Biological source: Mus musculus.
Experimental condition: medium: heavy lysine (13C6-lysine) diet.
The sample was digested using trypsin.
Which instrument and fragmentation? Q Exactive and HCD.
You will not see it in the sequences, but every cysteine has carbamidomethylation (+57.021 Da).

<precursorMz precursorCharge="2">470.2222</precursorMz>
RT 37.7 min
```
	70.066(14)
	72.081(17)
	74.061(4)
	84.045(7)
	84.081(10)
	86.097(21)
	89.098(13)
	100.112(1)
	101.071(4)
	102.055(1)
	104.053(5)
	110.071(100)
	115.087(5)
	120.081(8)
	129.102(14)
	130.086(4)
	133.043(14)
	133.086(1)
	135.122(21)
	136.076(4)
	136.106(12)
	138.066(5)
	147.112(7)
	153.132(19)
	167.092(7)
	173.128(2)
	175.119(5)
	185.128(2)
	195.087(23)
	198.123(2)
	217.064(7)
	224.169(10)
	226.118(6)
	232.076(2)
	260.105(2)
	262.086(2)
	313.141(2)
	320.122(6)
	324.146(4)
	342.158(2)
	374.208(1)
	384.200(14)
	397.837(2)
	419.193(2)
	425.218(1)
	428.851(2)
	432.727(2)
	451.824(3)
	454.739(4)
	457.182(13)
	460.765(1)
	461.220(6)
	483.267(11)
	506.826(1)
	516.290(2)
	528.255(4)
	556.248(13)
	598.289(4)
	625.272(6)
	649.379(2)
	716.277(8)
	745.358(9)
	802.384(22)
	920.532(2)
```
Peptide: HGFDVCAK(+6.02)
Estimated confidence: near certain
Next best: none close
Molecular formula: C34[13C]6H60N12O12S
Monoisotopic mass: 938.4376 Da
Precursor error: -8.2 ppm
From protein: Solute carrier family 12 member 5 (Slc12a5, Q91V14)
Organism: Mus musculus
Measured neutral mass: 938.430 Da
Fragment ions:
- immonium V, 72.081
- immonium H, 110.071
- immonium F, 120.081
- immonium C(cam), 133.043
- y1-H2O, 135.122
- y1-NH3, 136.106
- y1, 153.132
- a2, 167.092
- b2, 195.087
- y2, 224.169
- int CA, 232.076
- int VC, 260.105
- int GFD, 320.122
- b3-H2O, 324.146
- b3, 342.158
- y3, 384.200
- int GFDV, 419.193
- b4, 457.182
- precursor-H2O(2+), 461.220
- y4, 483.267
- a5, 528.255
- b5, 556.248
- y5, 598.289
- b6, 716.277
- y6, 745.358
- y7, 802.384